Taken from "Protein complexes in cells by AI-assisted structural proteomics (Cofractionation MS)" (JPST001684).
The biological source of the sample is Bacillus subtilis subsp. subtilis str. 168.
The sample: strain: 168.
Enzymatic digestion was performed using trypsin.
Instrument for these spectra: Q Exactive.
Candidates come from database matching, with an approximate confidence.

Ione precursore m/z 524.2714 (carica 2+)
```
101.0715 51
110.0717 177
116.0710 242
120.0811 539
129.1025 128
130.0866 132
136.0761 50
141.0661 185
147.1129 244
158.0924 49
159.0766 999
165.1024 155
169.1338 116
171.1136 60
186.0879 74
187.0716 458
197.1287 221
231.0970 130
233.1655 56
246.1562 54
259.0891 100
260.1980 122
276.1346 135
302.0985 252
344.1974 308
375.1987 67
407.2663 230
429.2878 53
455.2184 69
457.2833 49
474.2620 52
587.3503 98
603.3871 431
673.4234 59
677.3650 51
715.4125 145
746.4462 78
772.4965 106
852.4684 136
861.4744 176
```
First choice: DADE(+14.02)PVFIK
Reliability: fairly high
Modifications: methylation on E4; Error: -0.2 ppm; Matched intensity: 66%; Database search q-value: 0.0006; Source protein: Uncharacterized protein YgxA (ygxA, Q04385); Protein's organism: Bacillus subtilis
Marked peaks: 159.0766 = a2, 120.0811 = imm. F, 187.0716 = b2, 603.3871 = y5, 344.1974 = int. PVF, 302.0985 = b3, 147.1129 = y1, 407.2663 = y3, 197.1287 = int. PV, 861.4744 = y7, 130.0866 = y1-NH3, 129.1025 = y1-H2O, 260.1980 = y2, 169.1338 = int. PV-CO, 746.4462 = y6, 457.2833 = int. PVFI